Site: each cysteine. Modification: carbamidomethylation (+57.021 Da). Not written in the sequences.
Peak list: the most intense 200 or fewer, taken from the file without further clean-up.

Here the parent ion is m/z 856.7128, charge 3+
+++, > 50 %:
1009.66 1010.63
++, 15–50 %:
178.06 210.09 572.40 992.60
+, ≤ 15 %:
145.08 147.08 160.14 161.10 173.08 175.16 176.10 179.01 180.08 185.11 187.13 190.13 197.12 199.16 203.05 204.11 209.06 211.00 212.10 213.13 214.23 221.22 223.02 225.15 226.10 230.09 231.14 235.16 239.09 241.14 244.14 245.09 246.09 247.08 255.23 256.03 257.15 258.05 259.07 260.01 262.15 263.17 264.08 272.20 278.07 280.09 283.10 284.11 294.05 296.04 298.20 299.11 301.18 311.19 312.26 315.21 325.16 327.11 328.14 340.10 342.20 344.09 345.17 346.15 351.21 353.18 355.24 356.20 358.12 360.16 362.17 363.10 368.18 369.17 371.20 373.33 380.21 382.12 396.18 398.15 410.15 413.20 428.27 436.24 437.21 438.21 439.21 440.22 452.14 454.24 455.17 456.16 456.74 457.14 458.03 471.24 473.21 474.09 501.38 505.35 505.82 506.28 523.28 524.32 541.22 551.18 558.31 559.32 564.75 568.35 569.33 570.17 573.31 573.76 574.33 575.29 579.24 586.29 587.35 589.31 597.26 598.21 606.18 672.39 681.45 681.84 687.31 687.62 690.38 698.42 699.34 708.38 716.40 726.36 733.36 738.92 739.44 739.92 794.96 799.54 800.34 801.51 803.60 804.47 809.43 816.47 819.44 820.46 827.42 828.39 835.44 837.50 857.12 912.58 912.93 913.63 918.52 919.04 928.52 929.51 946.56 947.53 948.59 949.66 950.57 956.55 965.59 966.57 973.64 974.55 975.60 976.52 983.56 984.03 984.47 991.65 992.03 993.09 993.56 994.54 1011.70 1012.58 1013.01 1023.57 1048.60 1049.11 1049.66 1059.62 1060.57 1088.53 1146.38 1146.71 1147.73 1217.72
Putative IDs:
* DGGDQIFTEEDSGAHPPQDAQTPR | confident
Mods: none
Molecular formula: C106H158N32O43
Precursor error: +0.2 ppm
Explained intensity: 34%
Bonds covered: 12 of 23
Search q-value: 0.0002
Fragment assignments: 175.16 y1+, 272.20 y2+, 373.33 y3+, 572.40 y5+, 912.58 y8+, 1009.66 y9+, 505.35 y9++, 1146.71 y10+, 992.03 y18++, 173.08 b2+, 230.09 b3+, 345.17 b4+, 473.21 b5+, 586.29 b6+, 212.10 b3-H2O+, 145.08 a2+, 474.09 b5+ isotope, 573.31 y5+ isotope, 587.35 b6+ isotope, 1010.63 y9+ isotope, 1147.73 y10+ isotope

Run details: Digestion of the proteins employed trypsin. The peptide ions were fragmented by HCD. Fragment tolerance: 0.5 m/z.